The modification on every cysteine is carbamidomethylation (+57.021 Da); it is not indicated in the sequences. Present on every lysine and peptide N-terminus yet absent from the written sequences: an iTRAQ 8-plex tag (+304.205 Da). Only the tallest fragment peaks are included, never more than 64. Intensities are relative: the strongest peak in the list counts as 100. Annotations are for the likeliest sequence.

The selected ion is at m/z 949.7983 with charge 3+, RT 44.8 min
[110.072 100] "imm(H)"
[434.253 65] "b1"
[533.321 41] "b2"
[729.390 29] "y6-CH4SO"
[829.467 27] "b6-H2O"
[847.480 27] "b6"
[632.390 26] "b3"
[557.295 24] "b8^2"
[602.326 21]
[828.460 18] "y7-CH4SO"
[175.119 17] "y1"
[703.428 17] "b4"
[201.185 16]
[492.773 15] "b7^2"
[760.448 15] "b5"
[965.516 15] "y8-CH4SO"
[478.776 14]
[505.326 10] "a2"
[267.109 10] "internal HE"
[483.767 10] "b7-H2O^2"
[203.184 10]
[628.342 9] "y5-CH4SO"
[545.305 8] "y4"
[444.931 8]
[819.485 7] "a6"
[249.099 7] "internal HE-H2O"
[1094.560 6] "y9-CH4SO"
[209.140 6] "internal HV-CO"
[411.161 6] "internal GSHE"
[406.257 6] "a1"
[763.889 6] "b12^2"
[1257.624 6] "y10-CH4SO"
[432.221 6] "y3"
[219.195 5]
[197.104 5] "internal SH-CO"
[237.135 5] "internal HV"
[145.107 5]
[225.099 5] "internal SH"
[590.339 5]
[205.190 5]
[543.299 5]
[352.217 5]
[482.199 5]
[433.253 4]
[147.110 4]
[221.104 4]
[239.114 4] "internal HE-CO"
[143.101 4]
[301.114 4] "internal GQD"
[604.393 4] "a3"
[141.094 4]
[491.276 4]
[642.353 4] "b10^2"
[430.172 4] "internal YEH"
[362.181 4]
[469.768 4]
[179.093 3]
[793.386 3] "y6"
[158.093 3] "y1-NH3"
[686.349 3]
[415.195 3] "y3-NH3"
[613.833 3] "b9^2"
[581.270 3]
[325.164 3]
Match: EVVAGSHELGQDYEHVTM(+15.99)LQER, almost certain
Mods: oxidation on M18
Precursor mass error: -2.8 ppm
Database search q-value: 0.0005
From protein: Spectrin beta chain (Sptbn1, A6JQC5)
Location: 1718-1739
Observed mass: 2846.373 Da
Residues the ladder does not order: Q11-D12, Y13-V16, T17-M18, Q20-E21

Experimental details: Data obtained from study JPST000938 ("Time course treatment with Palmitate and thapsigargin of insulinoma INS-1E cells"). Species: Rattus rattus. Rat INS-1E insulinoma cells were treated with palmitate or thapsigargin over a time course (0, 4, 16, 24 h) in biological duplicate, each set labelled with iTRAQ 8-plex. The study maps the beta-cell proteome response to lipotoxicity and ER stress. Experimental condition: material: INS-1E insulinoma cells; strain: INS-1E. Proteolysis: trypsin. Which instrument and fragmentation? LTQ Orbitrap Velos and HCD.